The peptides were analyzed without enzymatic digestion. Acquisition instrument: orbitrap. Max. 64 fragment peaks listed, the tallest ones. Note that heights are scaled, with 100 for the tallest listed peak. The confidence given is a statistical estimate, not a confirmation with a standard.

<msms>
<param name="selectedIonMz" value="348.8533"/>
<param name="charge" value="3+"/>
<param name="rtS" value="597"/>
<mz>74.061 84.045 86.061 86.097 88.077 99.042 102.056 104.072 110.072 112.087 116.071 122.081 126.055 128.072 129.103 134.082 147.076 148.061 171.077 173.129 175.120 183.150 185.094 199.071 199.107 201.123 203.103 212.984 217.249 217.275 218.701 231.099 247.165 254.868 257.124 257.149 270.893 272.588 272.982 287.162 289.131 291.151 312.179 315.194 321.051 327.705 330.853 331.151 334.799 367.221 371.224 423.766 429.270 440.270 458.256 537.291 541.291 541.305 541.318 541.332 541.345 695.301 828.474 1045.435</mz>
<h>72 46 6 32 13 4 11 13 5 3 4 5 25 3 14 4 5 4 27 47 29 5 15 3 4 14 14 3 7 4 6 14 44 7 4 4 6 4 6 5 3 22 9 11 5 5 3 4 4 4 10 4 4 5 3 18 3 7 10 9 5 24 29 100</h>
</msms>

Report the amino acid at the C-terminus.
R = arginine.

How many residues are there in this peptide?
Residue count: 9.

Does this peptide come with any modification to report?
Nope.

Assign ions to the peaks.
imm(T): 74.061
imm(E-H2O): 84.045
imm(L/I): 86.097
a1: 102.056
imm(H): 110.072
imm(R-NH3): 112.087
y1: 175.120
b2-H2O: 199.071
y2: 312.179
y5²⁺: 327.705
y6²⁺: 371.224
y3: 440.270
y8²⁺: 458.256
y4: 541.318
y7: 828.474

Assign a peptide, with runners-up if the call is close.
ESSSLTKHR
Confidence in the match: secure